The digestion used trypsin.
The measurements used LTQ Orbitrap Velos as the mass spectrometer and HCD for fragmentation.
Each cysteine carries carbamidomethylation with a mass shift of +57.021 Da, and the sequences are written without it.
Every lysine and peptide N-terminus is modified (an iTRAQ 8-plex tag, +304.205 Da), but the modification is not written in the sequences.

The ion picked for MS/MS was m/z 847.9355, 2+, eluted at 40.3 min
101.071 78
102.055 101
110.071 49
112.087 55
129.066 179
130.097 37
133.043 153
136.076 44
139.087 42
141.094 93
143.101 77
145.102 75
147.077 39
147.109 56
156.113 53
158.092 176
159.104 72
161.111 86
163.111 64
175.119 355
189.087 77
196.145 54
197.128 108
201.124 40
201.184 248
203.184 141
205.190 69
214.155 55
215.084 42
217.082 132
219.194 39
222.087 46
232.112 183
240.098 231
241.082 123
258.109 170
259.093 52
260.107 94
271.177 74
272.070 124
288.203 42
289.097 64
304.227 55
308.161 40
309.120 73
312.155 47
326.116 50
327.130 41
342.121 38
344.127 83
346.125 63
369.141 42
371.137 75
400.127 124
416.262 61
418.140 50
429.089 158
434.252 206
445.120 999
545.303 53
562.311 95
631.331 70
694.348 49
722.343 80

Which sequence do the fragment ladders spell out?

Precursor m/z 847.9355, charge 2+, neutral mass 1693.856 Da.

y series, C-terminal end first, starting from the mass of water plus a proton (19.018):
y1 175.119: +156.101 = R
y2 288.203: +113.084 = L/I
y3 416.262: +128.059 = Q
y4 545.303: +129.041 = E
The gap from the last y ion to the whole peptide (MH+) is 1149.56, which corresponds to a stretch that the mass alone does not identify

b ions read from the N-terminal end; the starting point is a proton (1.007):
b1 434.252: +433.245 = E with the terminal +304.21
b2 562.311: +128.059 = Q
b3 722.343: +160.032 = C(+57.02)

Joining the ladders at b 722.343 and y 545.303: 428.23 = a stretch that the mass alone does not identify

Result: EQC<428.23>EQLR, incomplete where a mass is shown. Mass does not tell L from I, so L stands for either.

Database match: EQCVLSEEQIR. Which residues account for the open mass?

VLSE accounts for the 428.23 gap (calc. 428.227).
The whole peptide comes to 1693.861 Da, against 1693.856 measured.

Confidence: 0.99
Annotation:
175.119	y1
288.203	y2
416.262	y3
545.303	y4
434.252	b1
562.311	b2
722.343	b3
158.092	y1-NH3
271.177	y2-NH3
694.348	a3
101.071	imm. Q
102.055	imm. E
112.087	imm. R-NH3
133.043	imm. C(cam)